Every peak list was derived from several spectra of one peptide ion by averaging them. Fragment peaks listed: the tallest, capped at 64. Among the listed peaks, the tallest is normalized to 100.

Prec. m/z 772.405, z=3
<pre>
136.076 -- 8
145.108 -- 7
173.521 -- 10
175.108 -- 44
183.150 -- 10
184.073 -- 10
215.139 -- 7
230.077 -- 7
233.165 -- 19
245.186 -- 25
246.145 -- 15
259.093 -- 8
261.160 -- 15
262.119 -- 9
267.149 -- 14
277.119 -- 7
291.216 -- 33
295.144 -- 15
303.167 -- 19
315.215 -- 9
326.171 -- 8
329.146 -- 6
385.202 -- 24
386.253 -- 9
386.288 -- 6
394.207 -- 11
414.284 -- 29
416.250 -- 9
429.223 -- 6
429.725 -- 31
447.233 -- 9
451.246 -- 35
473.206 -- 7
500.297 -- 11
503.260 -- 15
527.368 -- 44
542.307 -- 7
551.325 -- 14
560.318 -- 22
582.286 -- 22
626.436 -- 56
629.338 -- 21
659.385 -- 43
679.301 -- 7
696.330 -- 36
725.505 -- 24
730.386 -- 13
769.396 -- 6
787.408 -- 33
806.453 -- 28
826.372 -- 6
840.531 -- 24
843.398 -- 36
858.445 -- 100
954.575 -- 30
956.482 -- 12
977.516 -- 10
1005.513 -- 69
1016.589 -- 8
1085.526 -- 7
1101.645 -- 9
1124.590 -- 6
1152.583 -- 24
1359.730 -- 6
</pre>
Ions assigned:
| m/z | ion |
|---|---|
| 291.216 | y1+ +K(itraq4) |
| 451.246 | y2+ +C(cam) |
| 582.286 | y3+ +M |
| 696.330 | y4+ +N |
| 843.398 | y5+ +F |
| 956.482 | y6+ +L |
| 1085.526 | y7+ +E |
| 315.215 | b2+ +(itraq4)-LG |
| 414.284 | b3+ +V |
| 527.368 | b4+ +L |
| 626.436 | b5+ +V |
| 725.505 | b6+ +V |
| 840.531 | b7+ +D |
| 954.575 | b8+ +N |
| 1101.645 | b9+ +F |
| 1359.730 | b11+ +EE |
| 679.301 | y4-NH3+ |
| 826.372 | y5-NH3+ |
| 386.288 | a3+ |
| 329.146 | int(VDN) |
| 145.108 | tag ion |
Candidate sequences:
1. (itraq4)-LGVLVVDNFEELFNMC(cam)K(itraq4), 99%
Formula: C99[13C]6H167N23[15N]2O29S2; Theoretical neutral mass: 2314.1945 Da; Share of listed intensity explained: 36%; Bonds covered: 15 of 16; Stretches of unproven order: L1-G2

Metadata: Sampled organism(s): Plasmodium falciparum. These are HCD spectra.